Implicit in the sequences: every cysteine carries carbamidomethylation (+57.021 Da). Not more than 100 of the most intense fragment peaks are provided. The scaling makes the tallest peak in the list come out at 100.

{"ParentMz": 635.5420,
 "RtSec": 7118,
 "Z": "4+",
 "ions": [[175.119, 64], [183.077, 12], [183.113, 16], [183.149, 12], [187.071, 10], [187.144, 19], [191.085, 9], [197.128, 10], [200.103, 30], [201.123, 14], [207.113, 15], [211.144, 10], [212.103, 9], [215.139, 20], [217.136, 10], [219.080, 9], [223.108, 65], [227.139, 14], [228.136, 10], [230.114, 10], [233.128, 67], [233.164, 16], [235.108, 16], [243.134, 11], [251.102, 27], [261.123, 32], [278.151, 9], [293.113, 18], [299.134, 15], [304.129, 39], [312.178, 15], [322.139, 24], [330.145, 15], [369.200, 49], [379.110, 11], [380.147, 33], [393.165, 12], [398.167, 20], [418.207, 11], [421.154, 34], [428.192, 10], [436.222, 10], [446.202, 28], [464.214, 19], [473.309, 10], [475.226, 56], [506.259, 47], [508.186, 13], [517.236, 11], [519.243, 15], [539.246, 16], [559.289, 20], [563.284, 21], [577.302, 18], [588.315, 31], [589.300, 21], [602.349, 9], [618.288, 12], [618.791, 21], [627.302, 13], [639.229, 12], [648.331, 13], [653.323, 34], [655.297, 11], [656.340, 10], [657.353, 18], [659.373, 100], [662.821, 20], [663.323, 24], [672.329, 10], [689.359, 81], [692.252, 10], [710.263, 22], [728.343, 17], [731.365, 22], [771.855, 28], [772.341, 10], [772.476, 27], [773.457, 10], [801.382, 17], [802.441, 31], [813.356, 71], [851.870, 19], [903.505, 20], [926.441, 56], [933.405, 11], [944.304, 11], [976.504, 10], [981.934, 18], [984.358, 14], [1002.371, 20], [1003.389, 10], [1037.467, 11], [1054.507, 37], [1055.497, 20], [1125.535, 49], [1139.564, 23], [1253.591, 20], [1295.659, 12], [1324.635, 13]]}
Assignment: AASSFIPYCSMAQAQLCFHGHR
Assignment confidence: 0.99
Mods: only the fixed ones; Elemental formula: C110H163N33O31S3; Precursor mass error: +1.3 ppm; Explained intensity: 43%; Backbone bonds with an ion: 18 of 21; Order taken from the database: A1-S3, S4-F5
Marked peaks: y1 (175.119), b3-H2O (212.103), b3 (230.114), b4-H2O (299.134), internal SSF-H2O (304.129), y2 (312.178), internal SSF (322.139), y3 (369.200), internal CSM (379.110), internal PYC (421.154), a5 (436.222), b5-H2O (446.202), b5 (464.214), y4 (506.259), internal PYCS (508.186), y8-NH3^2+ (519.243), b6-H2O (559.289), b6 (577.302), y10-NH3^2+ (618.791), y10^2+ (627.302), internal PYCSM (639.229), y5 (653.323), b7-H2O (656.340), y11^2+ (662.821), y11^2+ M+1 (663.323), internal PYCSMA (710.263), y12^2+ (728.343), y13^2+ (771.855), y6 (813.356), y14^2+ (851.870), y7 (926.441), y15^2+ (933.405), y16^2+ (981.934), y8-NH3 (1037.467), y8 (1054.507), y9 (1125.535), y10 (1253.591), y11 (1324.635)

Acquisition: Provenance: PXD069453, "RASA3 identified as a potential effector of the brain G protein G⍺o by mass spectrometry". Species sampled: Mus musculus. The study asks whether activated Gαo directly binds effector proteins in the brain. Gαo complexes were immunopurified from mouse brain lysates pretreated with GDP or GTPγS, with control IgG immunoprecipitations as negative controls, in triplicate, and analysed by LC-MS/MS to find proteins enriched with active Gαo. Sample details: material: whole brain lysate immunoprecipitate; treatment: anti-Gαo IP, GDP; dose: 100 µM nucleotide; extract: gel plug in-gel tryptic digest. Cleaved with trypsin. Note that the data were acquired on Q Exactive Plus with HCD fragmentation.